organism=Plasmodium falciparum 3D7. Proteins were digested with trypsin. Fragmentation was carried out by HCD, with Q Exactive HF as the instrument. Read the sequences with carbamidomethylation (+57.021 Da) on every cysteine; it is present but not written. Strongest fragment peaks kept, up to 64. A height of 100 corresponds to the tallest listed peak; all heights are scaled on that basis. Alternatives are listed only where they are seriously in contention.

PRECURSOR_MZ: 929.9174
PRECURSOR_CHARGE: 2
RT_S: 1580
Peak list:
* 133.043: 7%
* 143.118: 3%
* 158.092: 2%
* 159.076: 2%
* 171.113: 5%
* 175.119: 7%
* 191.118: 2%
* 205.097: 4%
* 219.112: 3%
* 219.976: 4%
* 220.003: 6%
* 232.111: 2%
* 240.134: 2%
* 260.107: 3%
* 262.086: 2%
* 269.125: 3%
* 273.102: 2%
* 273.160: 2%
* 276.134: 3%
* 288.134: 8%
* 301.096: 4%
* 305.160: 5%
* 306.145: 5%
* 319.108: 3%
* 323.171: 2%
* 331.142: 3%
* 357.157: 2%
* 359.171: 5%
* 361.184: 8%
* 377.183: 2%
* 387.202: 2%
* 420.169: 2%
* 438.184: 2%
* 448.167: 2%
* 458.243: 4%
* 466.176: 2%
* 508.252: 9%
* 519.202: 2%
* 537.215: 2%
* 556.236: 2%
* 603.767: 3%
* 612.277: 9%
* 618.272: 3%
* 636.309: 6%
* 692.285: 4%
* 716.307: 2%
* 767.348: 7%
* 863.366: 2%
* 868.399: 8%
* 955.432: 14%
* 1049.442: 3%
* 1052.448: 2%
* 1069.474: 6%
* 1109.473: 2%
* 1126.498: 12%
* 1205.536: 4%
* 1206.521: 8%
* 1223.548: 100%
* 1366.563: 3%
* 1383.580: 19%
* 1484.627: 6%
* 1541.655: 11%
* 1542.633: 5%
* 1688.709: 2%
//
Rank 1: VAFGTCPGNSTMQFGER, probability 0.99
PTMs: only the fixed ones
Monoisotopic mass: 1857.8138 Da
Precursor mass error: +3.5 ppm
Explained intensity: 84%
Interpreted peaks: 133.043 imm C(cam), 143.118 a2, 158.092 y1-NH3, 159.076 int GT, 171.113 b2, 175.119 y1, 191.118 int AF-CO, 205.097 int FG, 219.112 int AF, 232.111 int MQ-CO, 260.107 int MQ, 262.086 int TC, 269.125 int PGN, 276.134 int QF, 288.134 int FGT-H2O, 301.096 int GTC-H2O, 306.145 int FGT, 319.108 int GTC, 361.184 y3, 377.183 int AFGT, 458.243 b5-H2O, 466.176 int FGTC, 508.252 y4, 603.767 y11-NH3^2+, 612.277 y11^2+, 618.272 b6-H2O, 636.309 y5, 767.348 y6, 868.399 y7, 955.432 y8, 1052.448 y9-NH3, 1069.474 y9, 1109.473 y10-NH3, 1126.498 y10, 1205.536 y11-H2O, 1206.521 y11-NH3, 1223.548 y11, 1366.563 y12-NH3, 1383.580 y12, 1484.627 y13, 1541.655 y14, 1688.709 y15